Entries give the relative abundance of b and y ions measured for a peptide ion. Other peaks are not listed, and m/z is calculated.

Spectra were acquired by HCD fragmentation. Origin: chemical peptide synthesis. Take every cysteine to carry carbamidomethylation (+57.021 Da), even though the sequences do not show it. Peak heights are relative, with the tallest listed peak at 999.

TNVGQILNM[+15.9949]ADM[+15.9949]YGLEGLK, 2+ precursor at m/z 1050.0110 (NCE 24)
147.1128 165 y1
216.0979 558 b2
260.1969 70 y2
315.1663 308 b3
317.2183 631 y3
372.1878 133 b4
446.2609 352 y4
500.2463 515 b5
559.3450 115 y5
613.3304 757 b6
616.3665 450 y6
687.3074 28 y12^2
726.4145 369 b7
743.8494 80 y13^2
779.4298 260 y7
800.3915 90 y14^2
840.4574 128 b8
864.4208 132 y15^2
892.9315 424 y16^2
926.4652 242 y8
942.4657 454 y17^2
987.4928 155 b9
999.4872 30 y18^2
1041.4921 999 y9
1058.5299 97 b10
1112.5293 477 y10
1173.5569 78 b11
1259.5647 369 y11
1320.5923 61 b12
1373.6075 978 y12
1483.6555 67 b13
1486.6917 911 y13
1540.6770 28 b14
1599.7756 315 y14
1653.7611 39 b15
1727.8342 39 y15
1782.8037 66 b16
1784.8557 124 y16
1839.8252 9 b17
1883.9242 13 y17
1952.9092 18 b18

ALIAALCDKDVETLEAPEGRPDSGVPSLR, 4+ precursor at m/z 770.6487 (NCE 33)
175.1190 76 y1
185.1284 252 b2
236.6475 8 y4^2
288.2030 7 y2
298.2125 161 b3
369.2496 105 b4
440.2867 106 b5
456.2406 100 y13^3
472.2878 71 y4
479.9197 8 y14^3
536.2788 34 b10^2
542.2989 7 y10^2
553.3708 55 b6
570.8096 179 y11^2
585.8130 16 b11^2
628.3777 15 y6
635.3309 45 y12^2
637.3253 15 y18^3
650.3343 28 b12^2
683.8573 999 y13^2
700.8582 30 b13^2
713.4014 26 b7
715.4097 135 y7
719.3759 466 y14^2
751.3887 14 y21^3
783.8972 590 y15^2
828.4284 19 b8
840.4392 136 y16^2
843.0746 41 y23^3
880.7693 40 y24^3
890.9630 128 y17^2
904.4484 65 y25^3
927.4894 66 y9
928.1274 85 y26^3
955.4843 105 y18^2
965.8221 38 y27^3
1005.0186 23 y19^2
1062.5320 46 y20^2
1071.5503 92 b10
1126.5795 16 y21^2
1170.6188 61 b11
1184.0930 14 y22^2
1299.6613 43 b12
1400.7090 19 b13

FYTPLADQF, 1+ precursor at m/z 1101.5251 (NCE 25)
294.1448 25 y2
311.1390 35 b2
409.1718 17 y3
412.1867 60 b3
509.2395 9 b4
593.2930 12 y5
622.3235 65 b5
690.3457 999 y6
693.3607 118 b6
791.3934 232 y7
808.3876 58 b7
936.4462 86 b8
954.4567 9 y8

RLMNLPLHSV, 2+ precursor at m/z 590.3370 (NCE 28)
118.0863 9 y1
205.1183 50 y2
270.1924 8 b2
314.6836 12 b5^2
342.1772 248 y3
363.2100 65 b6^2
401.2329 14 b3
455.2613 17 y4
488.2815 628 b8^2
515.2759 60 b4
531.7975 463 b9^2
552.3140 103 y5
628.3599 266 b5
665.3981 14 y6
725.4127 27 b6
779.4410 6 y7
838.4968 999 b7
975.5557 64 b8

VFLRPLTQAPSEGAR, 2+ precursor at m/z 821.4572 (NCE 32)
175.1190 270 y1
247.1441 339 b2
303.1775 474 y3
516.3293 466 b4
616.3049 171 y6
1026.6095 263 b9
1126.5851 999 y11
1339.7368 330 b12
1467.7954 130 b14